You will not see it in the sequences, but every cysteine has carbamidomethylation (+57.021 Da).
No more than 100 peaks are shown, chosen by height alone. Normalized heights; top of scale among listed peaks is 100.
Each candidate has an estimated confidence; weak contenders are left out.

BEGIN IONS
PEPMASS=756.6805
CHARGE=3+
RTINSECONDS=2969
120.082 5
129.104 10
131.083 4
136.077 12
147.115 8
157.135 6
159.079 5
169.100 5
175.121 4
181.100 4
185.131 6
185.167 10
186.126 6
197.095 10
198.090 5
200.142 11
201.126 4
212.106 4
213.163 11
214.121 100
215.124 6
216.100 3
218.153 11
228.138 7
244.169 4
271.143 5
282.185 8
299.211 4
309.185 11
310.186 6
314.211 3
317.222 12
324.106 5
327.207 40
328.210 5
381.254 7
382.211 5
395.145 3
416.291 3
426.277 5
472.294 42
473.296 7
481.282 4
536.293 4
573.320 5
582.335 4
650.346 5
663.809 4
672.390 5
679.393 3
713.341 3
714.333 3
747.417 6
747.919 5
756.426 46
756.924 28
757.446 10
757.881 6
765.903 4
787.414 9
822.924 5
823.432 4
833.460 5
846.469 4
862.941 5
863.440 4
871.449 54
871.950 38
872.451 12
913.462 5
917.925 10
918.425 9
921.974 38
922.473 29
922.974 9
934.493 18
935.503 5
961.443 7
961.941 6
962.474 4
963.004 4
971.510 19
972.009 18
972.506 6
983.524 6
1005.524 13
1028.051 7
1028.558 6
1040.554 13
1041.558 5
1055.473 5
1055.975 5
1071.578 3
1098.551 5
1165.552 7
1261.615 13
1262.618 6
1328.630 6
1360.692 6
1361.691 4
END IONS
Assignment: ASGMSPYMN(deam)DKEVFDDYAVK
ID confidence: 55%
Measured neutral mass: 2267.020 Da
Peaks accounted for:
120.082 → imm. F
129.104 → y1-H2O+
131.083 → a2+
136.077 → imm. Y
147.115 → y1+
159.079 → b2+
198.090 → b3-H2O+
216.100 → b3+
299.211 → y3-H2O+
317.222 → y3+
713.341 → y12-H2O++
917.925 → y15++
918.425 → y15++ isotope
961.443 → y16++
961.941 → y16++ isotope
1055.473 → y18++
1055.975 → y18++ isotope

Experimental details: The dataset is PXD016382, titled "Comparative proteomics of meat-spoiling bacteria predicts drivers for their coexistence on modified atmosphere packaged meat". Sample details: material: bacterial cells; medium: meat simulation medium; time: exponential growth phase. The peptides result from digestion with trypsin. Spectra were recorded on Q Exactive HF-X using HCD fragmentation.